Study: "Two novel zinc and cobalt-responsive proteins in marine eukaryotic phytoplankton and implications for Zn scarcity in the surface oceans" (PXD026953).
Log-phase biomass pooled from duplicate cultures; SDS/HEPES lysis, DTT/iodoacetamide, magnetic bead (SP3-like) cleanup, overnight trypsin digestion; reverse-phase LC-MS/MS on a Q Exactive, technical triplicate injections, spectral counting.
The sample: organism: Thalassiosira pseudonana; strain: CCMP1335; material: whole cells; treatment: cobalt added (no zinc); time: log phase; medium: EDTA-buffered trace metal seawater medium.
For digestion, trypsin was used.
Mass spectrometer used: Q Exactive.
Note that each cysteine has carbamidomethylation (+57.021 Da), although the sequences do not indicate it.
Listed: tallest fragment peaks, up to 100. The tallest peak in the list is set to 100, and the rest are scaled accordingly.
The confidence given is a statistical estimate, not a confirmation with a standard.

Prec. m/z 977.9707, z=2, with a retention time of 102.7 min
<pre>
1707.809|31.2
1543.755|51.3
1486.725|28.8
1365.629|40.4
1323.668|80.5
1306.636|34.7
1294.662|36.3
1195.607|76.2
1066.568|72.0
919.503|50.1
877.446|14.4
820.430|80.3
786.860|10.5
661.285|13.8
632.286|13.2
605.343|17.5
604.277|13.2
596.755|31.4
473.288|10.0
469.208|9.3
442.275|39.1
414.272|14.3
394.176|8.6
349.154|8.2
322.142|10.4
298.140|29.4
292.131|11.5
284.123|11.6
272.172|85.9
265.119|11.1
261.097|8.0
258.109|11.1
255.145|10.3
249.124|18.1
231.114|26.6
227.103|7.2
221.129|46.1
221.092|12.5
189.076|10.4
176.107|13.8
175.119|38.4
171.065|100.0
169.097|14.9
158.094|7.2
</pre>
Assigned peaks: y1+ 175.12, y2+ 272.17, y4+ 442.28, y5+ 605.34, y7+ 820.43, y8+ 919.50, y9+ 1066.57, y10+ 1195.61, y11+ 1323.67, y12+ 1486.73, y13+ 1543.76, b2+ 249.12, b4+ 469.21, y1-NH3+ 158.09, y2-NH3+ 255.15, y11-NH3+ 1306.64, b2-H2O+ 231.11, b3-H2O+ 394.18, a2+ 221.13, internal YG 221.09, internal QE 258.11, internal TY 265.12, internal YQ 292.13, internal TYG 322.14
Proposed sequence: FTYGYQEFVNTYGIPR - 99%
Modified residues: none
Theoretical neutral mass: 1953.9261 Da
Precursor neutral mass: 1953.927 Da
Order not fixed by the main ion series: F1-T2, N10-T11, G13-I14